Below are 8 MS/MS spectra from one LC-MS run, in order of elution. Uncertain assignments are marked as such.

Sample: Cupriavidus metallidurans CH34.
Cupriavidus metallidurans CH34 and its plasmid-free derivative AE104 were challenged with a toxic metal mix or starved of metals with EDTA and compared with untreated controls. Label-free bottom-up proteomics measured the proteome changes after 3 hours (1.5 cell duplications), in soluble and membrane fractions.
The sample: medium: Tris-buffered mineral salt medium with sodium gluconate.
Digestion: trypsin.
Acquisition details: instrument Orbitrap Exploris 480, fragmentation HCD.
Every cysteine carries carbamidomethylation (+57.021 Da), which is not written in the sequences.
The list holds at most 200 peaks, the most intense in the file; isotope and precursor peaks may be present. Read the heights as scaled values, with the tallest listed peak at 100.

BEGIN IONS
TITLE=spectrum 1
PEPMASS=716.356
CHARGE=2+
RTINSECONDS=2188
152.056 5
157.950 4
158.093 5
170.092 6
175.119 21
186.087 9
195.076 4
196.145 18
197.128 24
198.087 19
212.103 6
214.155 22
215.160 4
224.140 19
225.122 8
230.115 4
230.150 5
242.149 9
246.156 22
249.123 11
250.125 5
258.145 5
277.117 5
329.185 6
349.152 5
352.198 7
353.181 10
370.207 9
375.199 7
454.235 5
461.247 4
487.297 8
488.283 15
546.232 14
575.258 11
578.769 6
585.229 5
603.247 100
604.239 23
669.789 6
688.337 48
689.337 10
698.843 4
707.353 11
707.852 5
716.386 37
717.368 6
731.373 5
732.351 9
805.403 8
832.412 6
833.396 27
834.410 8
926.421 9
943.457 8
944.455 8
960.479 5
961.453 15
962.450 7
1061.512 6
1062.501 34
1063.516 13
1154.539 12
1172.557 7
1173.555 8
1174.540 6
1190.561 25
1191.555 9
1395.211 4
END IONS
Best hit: QLQTQTEDLQ[Deamidated]AR
Confidence in the match: high
Other contenders: none
Chemical formula: C58H98N18O24; Theoretical neutral mass: 1430.7001 Da; Explained intensity: 40%; Bonds covered: 9 of 11
Matched peaks: y1-NH3 = 158.093, y1 = 175.119, int QT-H2O = 212.103, a2 = 214.155, a2 isotope = 215.160, b2-H2O = 224.140, b2-NH3 = 225.122, int QT = 230.115, b2 = 242.149, y2 = 246.156, b3-H2O = 352.198, b3-NH3 = 353.181, b3 = 370.207, y3 = 375.199, y4 = 488.283, precursor-H2O++ = 707.353, precursor-H2O++ isotope = 707.852, y6 = 732.351, y7 = 833.396, b8-H2O = 926.421, y8 = 961.453, y8 isotope = 962.450, y9 = 1062.501, y10-H2O = 1172.557, y10-H2O isotope = 1173.555, y10 = 1190.561, y10 isotope = 1191.555

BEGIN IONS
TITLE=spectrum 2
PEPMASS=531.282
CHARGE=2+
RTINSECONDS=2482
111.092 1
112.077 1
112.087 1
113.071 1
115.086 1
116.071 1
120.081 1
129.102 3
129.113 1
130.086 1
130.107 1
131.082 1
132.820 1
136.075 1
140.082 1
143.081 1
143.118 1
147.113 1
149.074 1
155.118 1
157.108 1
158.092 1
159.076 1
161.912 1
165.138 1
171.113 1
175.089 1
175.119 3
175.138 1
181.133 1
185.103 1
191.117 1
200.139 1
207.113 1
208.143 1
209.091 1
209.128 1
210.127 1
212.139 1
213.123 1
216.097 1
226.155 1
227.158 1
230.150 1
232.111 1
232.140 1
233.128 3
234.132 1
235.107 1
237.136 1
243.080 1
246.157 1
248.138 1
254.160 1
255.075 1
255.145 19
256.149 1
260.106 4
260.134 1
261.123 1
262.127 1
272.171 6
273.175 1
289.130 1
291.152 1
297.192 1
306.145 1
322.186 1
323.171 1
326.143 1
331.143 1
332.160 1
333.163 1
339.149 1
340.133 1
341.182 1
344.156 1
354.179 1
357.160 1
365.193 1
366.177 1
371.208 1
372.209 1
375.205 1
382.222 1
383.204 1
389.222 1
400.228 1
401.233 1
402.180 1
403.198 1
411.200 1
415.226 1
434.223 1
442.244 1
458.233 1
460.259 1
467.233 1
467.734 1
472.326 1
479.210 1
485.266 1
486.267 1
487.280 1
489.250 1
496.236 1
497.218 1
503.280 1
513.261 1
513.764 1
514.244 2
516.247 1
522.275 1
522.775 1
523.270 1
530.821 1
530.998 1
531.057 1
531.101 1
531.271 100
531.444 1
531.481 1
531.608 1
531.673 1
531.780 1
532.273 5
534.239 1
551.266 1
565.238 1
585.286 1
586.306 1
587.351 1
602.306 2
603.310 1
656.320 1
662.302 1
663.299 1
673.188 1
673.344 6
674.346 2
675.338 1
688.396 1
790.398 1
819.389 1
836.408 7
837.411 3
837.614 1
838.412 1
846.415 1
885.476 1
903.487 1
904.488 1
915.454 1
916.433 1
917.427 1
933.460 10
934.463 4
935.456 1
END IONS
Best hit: KPYAAMQPR
Confidence in the match: high
Other contenders: none
Chemical formula: C47H76N14O12S; Theoretical neutral mass: 1060.5488 Da; Explained intensity: 42%; Bonds covered: 7 of 8
Matched peaks: imm. R-NH3 = 112.087, int AA-CO = 115.086, imm. R = 129.113, imm. Y = 136.075, int AA = 143.081, y1-H2O = 157.108, y1-NH3 = 158.092, y1 = 175.119, int YA-CO = 207.113, b2-H2O = 208.143, b2-NH3 = 209.128, b2 = 226.155, b2 isotope = 227.158, int MQ-CO = 232.111, int PY-CO = 233.128, int PY-CO isotope = 234.132, int YA = 235.107, y2-H2O = 254.160, y2-NH3 = 255.145, y2-NH3 isotope = 256.149, int MQ = 260.106, int PY = 261.123, int PY isotope = 262.127, y2 = 272.171, y2 isotope = 273.175, int YAA = 306.145, int AMQ = 331.143, int PYA = 332.160, int PYA isotope = 333.163, int MQP = 357.160, b3-H2O = 371.208, b3-H2O isotope = 372.209, y3-H2O = 382.222, y3-NH3 = 383.204, b3 = 389.222, y3 = 400.228, y3 isotope = 401.233, int AAMQ = 402.180, int PYAA = 403.198, b4-H2O = 442.244, b4 = 460.259, y8++ = 467.233, y8++ isotope = 467.734, y4-H2O = 513.261, y4-NH3 = 514.244, precursor-H2O++ = 522.275, precursor-H2O++ isotope = 522.775, int PYAAM = 534.239, y5-NH3 = 585.286, y5 = 602.306, y5 isotope = 603.310, y6-NH3 = 656.320, y6 = 673.344, y6 isotope = 674.346, b7 = 790.398, y7 = 836.408, y7 isotope = 837.411, y7 2nd isotope = 838.412, y8-NH3 = 916.433, y8 = 933.460, y8 isotope = 934.463

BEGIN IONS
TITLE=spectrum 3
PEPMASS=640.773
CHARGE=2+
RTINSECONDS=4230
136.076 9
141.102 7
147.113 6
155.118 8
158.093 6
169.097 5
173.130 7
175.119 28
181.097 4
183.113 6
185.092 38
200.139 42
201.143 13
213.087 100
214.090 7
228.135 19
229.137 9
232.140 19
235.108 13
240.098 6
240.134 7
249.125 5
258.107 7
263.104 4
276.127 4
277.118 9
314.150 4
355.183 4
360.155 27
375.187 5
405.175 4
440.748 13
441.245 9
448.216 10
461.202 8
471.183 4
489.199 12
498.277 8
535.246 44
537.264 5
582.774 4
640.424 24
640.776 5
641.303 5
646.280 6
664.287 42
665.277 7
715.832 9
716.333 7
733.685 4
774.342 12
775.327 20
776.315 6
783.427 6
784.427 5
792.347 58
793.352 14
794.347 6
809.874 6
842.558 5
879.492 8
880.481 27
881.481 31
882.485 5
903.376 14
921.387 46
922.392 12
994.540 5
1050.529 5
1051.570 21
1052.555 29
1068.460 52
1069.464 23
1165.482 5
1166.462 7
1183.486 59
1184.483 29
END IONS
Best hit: PDFEQESSEGR
Confidence in the match: high
Other contenders: none
Chemical formula: C52H77N15O23; Theoretical neutral mass: 1279.5317 Da; Explained intensity: 64%; Bonds covered: 9 of 10
Matched peaks: y1-NH3 = 158.093, y1 = 175.119, a2 = 185.092, b2 = 213.087, b2 isotope = 214.090, y2 = 232.140, int DF-CO = 235.108, int EQ-H2O = 240.098, int FE-CO = 249.125, int EQ = 258.107, int DF = 263.104, int FE = 277.118, b3 = 360.155, int FEQ = 405.175, y4 = 448.216, y8++ = 461.202, b4-H2O = 471.183, b4 = 489.199, y5 = 535.246, precursor++ = 640.776, y6-H2O = 646.280, y6 = 664.287, y7-H2O = 774.342, y7-NH3 = 775.327, y7 = 792.347, y7 isotope = 793.352, y8-H2O = 903.376, y8 = 921.387, y8 isotope = 922.392, y9 = 1068.460, y9 isotope = 1069.464, y10-H2O = 1165.482, y10-NH3 = 1166.462, y10 = 1183.486, y10 isotope = 1184.483

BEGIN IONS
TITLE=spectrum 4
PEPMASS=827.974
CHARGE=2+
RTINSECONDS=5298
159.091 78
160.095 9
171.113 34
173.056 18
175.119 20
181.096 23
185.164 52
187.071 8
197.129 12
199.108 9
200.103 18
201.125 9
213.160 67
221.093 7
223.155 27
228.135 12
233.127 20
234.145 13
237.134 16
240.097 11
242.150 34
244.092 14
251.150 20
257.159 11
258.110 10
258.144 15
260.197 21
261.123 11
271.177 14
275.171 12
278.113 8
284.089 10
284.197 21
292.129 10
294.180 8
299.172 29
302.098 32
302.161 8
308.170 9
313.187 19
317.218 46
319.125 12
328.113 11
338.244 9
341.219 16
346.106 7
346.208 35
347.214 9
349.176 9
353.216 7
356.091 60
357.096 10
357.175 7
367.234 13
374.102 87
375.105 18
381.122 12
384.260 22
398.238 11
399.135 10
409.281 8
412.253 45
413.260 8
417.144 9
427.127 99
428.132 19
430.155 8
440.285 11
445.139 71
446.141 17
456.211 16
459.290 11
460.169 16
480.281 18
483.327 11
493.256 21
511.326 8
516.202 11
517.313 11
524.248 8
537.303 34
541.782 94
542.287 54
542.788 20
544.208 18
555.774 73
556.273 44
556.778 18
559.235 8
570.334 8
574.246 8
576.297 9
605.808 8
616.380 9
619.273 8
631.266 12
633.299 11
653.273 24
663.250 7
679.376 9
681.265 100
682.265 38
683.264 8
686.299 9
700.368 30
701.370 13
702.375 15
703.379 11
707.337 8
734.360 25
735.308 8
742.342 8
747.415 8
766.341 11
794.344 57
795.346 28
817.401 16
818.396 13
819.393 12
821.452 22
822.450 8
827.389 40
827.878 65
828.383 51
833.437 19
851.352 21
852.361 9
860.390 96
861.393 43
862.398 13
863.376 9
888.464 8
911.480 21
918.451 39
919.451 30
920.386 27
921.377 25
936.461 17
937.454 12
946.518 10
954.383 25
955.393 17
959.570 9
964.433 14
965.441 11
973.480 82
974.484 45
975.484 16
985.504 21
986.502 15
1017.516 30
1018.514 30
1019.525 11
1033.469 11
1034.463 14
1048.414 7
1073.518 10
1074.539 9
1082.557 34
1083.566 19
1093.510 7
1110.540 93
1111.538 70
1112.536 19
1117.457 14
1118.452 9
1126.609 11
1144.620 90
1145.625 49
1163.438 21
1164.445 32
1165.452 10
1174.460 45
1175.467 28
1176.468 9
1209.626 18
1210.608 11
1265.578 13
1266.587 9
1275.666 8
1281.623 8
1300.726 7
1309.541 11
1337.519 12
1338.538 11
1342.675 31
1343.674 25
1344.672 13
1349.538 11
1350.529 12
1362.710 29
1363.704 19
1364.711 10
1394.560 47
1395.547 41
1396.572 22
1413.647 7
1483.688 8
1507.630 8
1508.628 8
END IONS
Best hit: LVAAGVPTIVGTGAVN[Deamidated]SK
Confidence in the match: medium
Other contenders: none
Matched peaks: a2 = 185.164, b2 = 213.160, y2 = 234.145, b3 = 284.197, y3 = 349.176, a5 = 384.260, b5 = 412.253, b5 isotope = 413.260, a6 = 483.327, b6 = 511.326, y6 = 576.297, y8 = 734.360, y9 = 833.437, y10 = 946.518, y12-H2O = 1126.609, y12 = 1144.620, y12 isotope = 1145.625

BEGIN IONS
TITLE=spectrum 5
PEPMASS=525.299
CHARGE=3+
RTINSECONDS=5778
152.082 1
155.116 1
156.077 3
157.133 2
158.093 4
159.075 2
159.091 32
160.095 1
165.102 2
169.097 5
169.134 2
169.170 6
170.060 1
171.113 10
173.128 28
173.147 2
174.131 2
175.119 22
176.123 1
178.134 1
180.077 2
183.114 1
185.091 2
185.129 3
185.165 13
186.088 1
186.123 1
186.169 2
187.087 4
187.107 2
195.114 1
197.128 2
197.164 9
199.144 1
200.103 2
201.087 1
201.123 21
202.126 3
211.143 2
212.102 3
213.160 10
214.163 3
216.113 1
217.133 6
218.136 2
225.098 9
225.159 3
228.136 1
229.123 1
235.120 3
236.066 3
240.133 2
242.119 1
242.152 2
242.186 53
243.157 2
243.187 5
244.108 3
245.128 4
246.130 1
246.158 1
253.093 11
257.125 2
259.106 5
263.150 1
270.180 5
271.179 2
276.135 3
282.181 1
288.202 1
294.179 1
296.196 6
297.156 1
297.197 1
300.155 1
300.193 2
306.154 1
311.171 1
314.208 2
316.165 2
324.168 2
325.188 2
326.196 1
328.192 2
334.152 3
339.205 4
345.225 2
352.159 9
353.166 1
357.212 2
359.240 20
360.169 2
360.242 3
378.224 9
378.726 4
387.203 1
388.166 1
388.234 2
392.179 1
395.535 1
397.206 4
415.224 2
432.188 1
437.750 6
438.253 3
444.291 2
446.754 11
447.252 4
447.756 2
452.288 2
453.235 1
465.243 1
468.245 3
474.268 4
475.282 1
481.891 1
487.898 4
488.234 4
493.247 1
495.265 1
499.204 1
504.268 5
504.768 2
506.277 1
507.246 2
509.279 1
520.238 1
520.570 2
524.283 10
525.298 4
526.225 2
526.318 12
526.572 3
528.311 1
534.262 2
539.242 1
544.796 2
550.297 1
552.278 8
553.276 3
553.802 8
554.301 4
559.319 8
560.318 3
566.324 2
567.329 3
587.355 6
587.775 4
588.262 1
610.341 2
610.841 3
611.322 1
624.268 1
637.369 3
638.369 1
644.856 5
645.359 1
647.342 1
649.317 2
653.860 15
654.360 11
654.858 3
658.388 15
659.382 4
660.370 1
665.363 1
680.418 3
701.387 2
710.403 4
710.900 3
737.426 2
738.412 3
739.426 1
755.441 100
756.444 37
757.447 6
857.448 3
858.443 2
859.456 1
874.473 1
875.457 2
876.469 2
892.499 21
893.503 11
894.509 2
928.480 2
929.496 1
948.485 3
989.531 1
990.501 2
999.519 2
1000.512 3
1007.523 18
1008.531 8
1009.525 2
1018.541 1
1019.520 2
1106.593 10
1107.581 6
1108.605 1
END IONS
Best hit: VIVPFAAGGTTDVVAR with an M+1 precursor
Confidence in the match: medium
Other contenders: none
Matched peaks: y1-NH3 = 158.093, y1 = 175.119, y1 isotope = 176.123, a2 = 185.165, int AGG = 186.088, a2 isotope = 186.169, int AAG = 200.103, b2 = 213.160, b2 isotope = 214.163, y2 = 246.158, int AAGG = 257.125, int VVA = 270.180, int PFA = 316.165, y3-NH3 = 328.192, y3 = 345.225, int PFAA = 387.203, y4 = 444.291, y10-NH3++ = 465.243, y5 = 559.319, y5 isotope = 560.318, y6 = 660.370, b7-H2O = 680.418, b8-H2O = 737.426, b8 = 755.441, b8 isotope = 756.444, b8 2nd isotope = 757.447, y9-H2O = 857.448, y9 = 875.457, y10-H2O = 928.480, y11-H2O = 999.519, y11-NH3 = 1000.512

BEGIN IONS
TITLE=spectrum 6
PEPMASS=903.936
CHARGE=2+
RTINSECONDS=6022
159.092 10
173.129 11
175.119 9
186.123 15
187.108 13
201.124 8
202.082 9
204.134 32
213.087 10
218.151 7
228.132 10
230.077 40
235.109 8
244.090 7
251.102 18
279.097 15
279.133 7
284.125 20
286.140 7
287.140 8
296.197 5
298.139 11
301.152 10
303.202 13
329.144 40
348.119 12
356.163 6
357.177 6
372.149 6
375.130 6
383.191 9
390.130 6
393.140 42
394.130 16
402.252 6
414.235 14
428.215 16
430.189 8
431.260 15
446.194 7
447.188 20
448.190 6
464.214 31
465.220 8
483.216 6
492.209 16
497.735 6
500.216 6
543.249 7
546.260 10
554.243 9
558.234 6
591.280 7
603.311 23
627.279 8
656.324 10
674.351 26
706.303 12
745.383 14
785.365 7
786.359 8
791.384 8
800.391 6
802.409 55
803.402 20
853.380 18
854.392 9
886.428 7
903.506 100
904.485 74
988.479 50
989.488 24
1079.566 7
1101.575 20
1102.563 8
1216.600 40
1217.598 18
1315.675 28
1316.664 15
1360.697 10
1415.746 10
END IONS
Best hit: YN[Deamidated]NVVDIWGAAGDQVGK
Confidence in the match: fairly high
Other contenders: none
Chemical formula: C80H119N21O27; Theoretical neutral mass: 1805.8584 Da; Explained intensity: 55%; Bonds covered: 13 of 16
Matched peaks: imm. W = 159.092, y2-H2O = 186.123, y2-NH3 = 187.108, int N[Deamidated]N-CO = 202.082, y2 = 204.134, int QV = 228.132, int N[Deamidated]N = 230.077, a2 = 251.102, b2 = 279.097, y3 = 303.202, int N[Deamidated]NV = 329.144, int AGDQ = 372.149, b3-H2O = 375.130, b3 = 393.140, y4-NH3 = 414.235, int N[Deamidated]NVV = 428.215, y4 = 431.260, a4 = 464.214, a4 isotope = 465.220, b4 = 492.209, b5 = 591.280, y6 = 603.311, y7-H2O = 656.324, y7 = 674.351, b6 = 706.303, y8 = 745.383, y9-NH3 = 785.365, y9 = 802.409, y10 = 988.479, y10 isotope = 989.488, y11 = 1101.575, y12 = 1216.600, y12 isotope = 1217.598, y13 = 1315.675

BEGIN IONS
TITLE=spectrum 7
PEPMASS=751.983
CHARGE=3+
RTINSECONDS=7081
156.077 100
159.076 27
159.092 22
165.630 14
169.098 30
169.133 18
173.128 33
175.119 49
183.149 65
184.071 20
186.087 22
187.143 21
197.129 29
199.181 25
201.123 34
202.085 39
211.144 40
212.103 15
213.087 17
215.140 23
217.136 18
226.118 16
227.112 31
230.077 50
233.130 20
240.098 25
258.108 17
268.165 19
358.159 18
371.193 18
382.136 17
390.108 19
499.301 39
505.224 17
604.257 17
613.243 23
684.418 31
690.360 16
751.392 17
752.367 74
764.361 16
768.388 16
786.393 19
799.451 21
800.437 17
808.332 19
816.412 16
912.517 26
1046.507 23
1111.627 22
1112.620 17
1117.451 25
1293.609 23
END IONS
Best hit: NDCTLEQYLDCSHIFMAH
Confidence in the match: fairly high
Other contenders: none
Chemical formula: C95H140N26O32S3; Theoretical neutral mass: 2252.9289 Da; Explained intensity: 23%; Bonds covered: 7 of 17
Matched peaks: y1 = 156.077, a2 = 202.085, y2 = 227.112, b2 = 230.077, y3 = 358.159, int LEQ = 371.193, b3 = 390.108, y4 = 505.224, y9 = 1117.451

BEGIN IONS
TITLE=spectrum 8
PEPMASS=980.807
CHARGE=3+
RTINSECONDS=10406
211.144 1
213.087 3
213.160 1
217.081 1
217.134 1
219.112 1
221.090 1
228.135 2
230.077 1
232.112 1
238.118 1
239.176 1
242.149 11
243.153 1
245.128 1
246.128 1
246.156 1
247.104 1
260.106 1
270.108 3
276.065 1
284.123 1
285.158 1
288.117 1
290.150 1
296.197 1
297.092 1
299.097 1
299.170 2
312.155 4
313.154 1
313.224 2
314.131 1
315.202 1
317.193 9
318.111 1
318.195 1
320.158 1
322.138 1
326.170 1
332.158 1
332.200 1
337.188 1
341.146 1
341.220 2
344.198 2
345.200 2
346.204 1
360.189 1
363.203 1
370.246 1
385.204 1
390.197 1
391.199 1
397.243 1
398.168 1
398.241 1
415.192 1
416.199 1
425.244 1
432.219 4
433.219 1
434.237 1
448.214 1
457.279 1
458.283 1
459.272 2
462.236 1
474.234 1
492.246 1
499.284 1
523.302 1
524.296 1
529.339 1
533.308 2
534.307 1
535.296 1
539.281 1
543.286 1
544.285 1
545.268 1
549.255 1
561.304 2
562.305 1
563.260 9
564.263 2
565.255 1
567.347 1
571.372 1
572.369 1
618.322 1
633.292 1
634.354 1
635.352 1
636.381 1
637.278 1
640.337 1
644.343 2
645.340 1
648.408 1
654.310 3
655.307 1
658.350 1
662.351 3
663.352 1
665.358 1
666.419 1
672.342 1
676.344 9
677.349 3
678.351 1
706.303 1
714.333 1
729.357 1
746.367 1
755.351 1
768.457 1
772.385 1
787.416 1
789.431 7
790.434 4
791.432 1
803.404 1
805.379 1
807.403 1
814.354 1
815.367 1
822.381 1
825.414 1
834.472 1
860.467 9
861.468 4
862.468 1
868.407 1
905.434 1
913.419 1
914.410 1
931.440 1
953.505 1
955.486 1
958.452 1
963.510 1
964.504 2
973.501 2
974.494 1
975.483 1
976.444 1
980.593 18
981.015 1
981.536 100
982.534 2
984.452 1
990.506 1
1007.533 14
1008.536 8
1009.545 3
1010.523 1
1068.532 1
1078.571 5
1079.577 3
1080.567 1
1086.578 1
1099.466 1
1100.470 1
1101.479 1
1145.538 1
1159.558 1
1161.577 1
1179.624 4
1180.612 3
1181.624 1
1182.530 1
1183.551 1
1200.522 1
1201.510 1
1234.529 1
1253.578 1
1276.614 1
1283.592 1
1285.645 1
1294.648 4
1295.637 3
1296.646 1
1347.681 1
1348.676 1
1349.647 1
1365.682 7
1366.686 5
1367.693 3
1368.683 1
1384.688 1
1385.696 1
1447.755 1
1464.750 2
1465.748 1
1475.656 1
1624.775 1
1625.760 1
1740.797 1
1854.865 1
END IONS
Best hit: GIAVGYTPDVLN[Deamidated]DCVADTAFALLMDAAR
Confidence in the match: fairly high
Other contenders: none
Chemical formula: C128H202N32O43S2; Theoretical neutral mass: 2939.4045 Da; Explained intensity: 45%; Bonds covered: 21 of 27
Matched peaks: int PD = 213.087, int VL = 213.160, int DT = 217.081, int AF = 219.112, int GY = 221.090, int AVG = 228.135, int CV-CO = 232.112, b3 = 242.149, b3 isotope = 243.153, y2 = 246.156, int CV = 260.106, int ADT-H2O = 270.108, int DC = 276.065, int ADT = 288.117, int AFA = 290.150, int PDV = 312.155, a4 = 313.224, y3 = 317.193, int MDA = 318.111, y3 isotope = 318.195, int VGY = 320.158, int GYT = 322.138, b4 = 341.220, a5 = 370.246, int AVGY = 391.199, b5 = 398.241, y4-NH3 = 415.192, y4 = 432.219, y4 isotope = 433.219, a6 = 533.308, a6 isotope = 534.307, b6-H2O = 543.286, b6 = 561.304, b6 isotope = 562.305, y5 = 563.260, y5 isotope = 564.263, a7 = 634.354, a7 isotope = 635.352, b7-H2O = 644.343, b7 = 662.351, b7 isotope = 663.352, y6 = 676.344, y6 isotope = 677.349, y6 2nd isotope = 678.351, y7 = 789.431, y7 isotope = 790.434, y7 2nd isotope = 791.432, y8 = 860.467, y8 isotope = 861.468, y8 2nd isotope = 862.468, b10-H2O = 955.486, b10 = 973.501, y18++ = 984.452, y9-NH3 = 990.506, y9 = 1007.533, y9 isotope = 1008.536, y9 2nd isotope = 1009.545, y10 = 1078.571, y10 isotope = 1079.577, b11 = 1086.578, y11 = 1179.624, y12 = 1294.648, y13-H2O = 1347.681, y13-H2O isotope = 1348.676, y13 = 1365.682, y13 isotope = 1366.686, y13 2nd isotope = 1367.693, y14 = 1464.750, y14 isotope = 1465.748, y15 = 1624.775